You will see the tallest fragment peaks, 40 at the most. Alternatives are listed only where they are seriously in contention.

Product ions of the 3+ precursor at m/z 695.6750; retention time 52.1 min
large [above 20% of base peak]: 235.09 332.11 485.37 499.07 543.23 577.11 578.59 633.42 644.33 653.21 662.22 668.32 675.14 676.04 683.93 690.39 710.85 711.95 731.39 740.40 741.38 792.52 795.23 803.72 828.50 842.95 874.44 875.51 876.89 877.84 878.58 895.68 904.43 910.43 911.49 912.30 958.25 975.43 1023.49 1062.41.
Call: AVYPHINDLSTGKLEDPSE (0.99)
Modified residues: none
Molecular formula: C91H141N23O33
Theoretical neutral mass: 2084.0062 Da
Share of listed intensity explained: 32%
Backbone bonds with an ion: 9 of 18
Observed mass: 2084.003 Da
Order not shown by the fragments: A1-V2, P4-N7, G12-D16, S18-E19
Ion assignments: 235.09 [y2], 332.11 [y3], 874.44 [y8], 975.43 [y9], 1062.41 [y10], 876.89 [y16²⁺], 958.25 [y17²⁺], 795.23 [b7], 910.43 [b8], 1023.49 [b9], 877.84 [b16²⁺], 911.49 [b8+i]

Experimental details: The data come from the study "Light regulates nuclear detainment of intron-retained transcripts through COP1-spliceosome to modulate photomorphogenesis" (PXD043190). Organism of origin: Arabidopsis thaliana. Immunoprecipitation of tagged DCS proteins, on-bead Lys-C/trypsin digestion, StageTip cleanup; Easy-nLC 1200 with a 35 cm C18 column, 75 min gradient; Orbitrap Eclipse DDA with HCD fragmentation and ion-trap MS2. Sample details: genotype: DCS5 overexpression (YFP tag); treatment: immunoprecipitation bait DCS5 (YFP tag). Digestion of the proteins employed trypsin. The technique used to fragment the peptides was HCD. Fragment masses are of low resolution, good to about 0.5 m/z.